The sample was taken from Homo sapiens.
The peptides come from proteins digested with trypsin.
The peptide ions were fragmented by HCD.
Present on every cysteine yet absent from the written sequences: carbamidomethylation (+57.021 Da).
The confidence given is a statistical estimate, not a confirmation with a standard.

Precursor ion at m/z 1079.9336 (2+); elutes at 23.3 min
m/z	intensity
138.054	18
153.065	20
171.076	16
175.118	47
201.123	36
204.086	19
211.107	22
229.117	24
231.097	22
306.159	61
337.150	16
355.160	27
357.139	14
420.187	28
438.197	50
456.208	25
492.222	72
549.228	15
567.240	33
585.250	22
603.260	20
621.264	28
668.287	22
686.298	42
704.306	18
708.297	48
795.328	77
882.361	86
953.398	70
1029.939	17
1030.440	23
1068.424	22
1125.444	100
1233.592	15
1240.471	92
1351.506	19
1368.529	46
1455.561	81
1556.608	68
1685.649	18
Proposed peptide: EVGSTETSQDGDASSSEGEMR, 99%
Chemical formula: C81H131N25O42S; Theoretical neutral mass: 2157.8604 Da; Mass error: -3.6 ppm; Explained intensity: 80%; Protein: PHD finger protein 23 (PHF23, Q9BUL5); Position in protein: 302-322; Organism: Homo sapiens; Precursor neutral mass: 2157.853 Da; Stretches of unproven order: E1-V2, G3-T5, G18-E19
Peak annotations: y(11)+ (1125.444), y(12)+ (1240.471), y(8)+ (882.361), y(14)+ (1455.561), y(7)+ (795.328), y(4)+ (492.222), y(9)+ (953.398), y(15)+ (1556.608), y(2)+ (306.159), y(6)+ (708.297), y(1)+ (175.118), y(13)+ (1368.529), b(7)-H2O+ (686.298), a(2)+ (201.123), y(5)+ (621.264), b(4)-H2O+ (355.160), b(5)-H2O+ (456.208), b(2)+ (229.117), int. TE (231.097), b(6)-H2O+ (585.250), b(2)-H2O+ (211.107), y(10)+ (1068.424), b(6)+ (603.260), y(13)-NH3+ (1351.506), b(7)+ (704.306), y(16)+ (1685.649)